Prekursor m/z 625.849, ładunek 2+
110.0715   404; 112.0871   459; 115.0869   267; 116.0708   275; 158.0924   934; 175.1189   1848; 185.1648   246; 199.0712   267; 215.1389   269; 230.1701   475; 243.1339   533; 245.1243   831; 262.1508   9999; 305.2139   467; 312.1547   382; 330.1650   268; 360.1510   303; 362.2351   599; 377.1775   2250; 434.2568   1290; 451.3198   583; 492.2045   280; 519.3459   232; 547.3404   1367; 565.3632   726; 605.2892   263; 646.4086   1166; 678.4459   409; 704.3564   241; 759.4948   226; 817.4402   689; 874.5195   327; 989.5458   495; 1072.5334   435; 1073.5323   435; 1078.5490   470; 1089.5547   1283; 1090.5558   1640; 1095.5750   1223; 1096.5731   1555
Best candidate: (tmtpro)-ELVLDN(deam)SR, probability 99%
Molecular formula: C47[13C]7H92N12[15N]2O19
Explained intensity: 65%
Backbone bonds with an ion: 7 of 7
Organism: Homo sapiens
Peak labels:
* 112.0871 = imm. R-NH3
* 158.0924 = y1-NH3
* 175.1189 = y1
* 245.1243 = y2-NH3
* 262.1508 = y2
* 305.2139 = cleaved tag
* 360.1510 = y3-NH3
* 377.1775 = y3
* 434.2568 = b1
* 492.2045 = y4
* 519.3459 = a2
* 547.3404 = b2
* 605.2892 = y5
* 646.4086 = b3
* 704.3564 = y6
* 759.4948 = b4
* 817.4402 = y7
* 874.5195 = b5
* 989.5458 = b6

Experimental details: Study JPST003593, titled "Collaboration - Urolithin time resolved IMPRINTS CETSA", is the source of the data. The specimen is from Homo sapiens. Sample conditions: strain: HEK293; material: cells; fraction: 2. Protein digestion was performed with trypsin. MS2 spectra: HCD, acquired on Q Exactive.